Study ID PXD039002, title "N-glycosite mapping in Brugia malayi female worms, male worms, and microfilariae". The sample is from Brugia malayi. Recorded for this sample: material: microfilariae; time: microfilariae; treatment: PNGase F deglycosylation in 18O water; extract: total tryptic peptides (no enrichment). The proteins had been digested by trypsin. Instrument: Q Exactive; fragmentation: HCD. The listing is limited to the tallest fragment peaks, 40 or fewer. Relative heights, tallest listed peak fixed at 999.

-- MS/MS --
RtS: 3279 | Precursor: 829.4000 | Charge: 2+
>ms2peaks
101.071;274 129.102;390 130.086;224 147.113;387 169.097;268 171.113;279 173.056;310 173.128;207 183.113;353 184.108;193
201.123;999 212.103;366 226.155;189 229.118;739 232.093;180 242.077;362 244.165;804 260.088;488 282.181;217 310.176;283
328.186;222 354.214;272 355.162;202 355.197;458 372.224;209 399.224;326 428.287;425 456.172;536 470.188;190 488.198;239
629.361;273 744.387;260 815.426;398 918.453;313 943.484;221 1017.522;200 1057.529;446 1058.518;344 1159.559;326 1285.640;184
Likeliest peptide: DGSLDLNQADTGVQPK, probability 90%
Modified residues: none
Error: -6.1 ppm
Share of listed intensity explained: 68%
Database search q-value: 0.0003
Taxon: Brugia malayi
Precursor neutral mass: 1656.785 Da
Assigned peaks: 101.071 immonium Q, 129.102 y1-H2O+, 130.086 y1-NH3+, 147.113 y1+, 173.056 b2+, 173.128 internal SL-CO, 183.113 internal SL-H2O, 201.123 internal SL, 226.155 y2-H2O+, 229.118 internal LD, 232.093 a3+, 242.077 b3-H2O+, 244.165 y2+, 260.088 b3+, 354.214 y3-H2O+, 355.162 b4-H2O+, 355.197 y3-NH3+, 372.224 y3+, 470.188 b5-H2O+, 488.198 b5+, 629.361 y6+, 744.387 y7+, 815.426 y8+, 943.484 y9+, 1057.529 y10+, 1285.640 y12+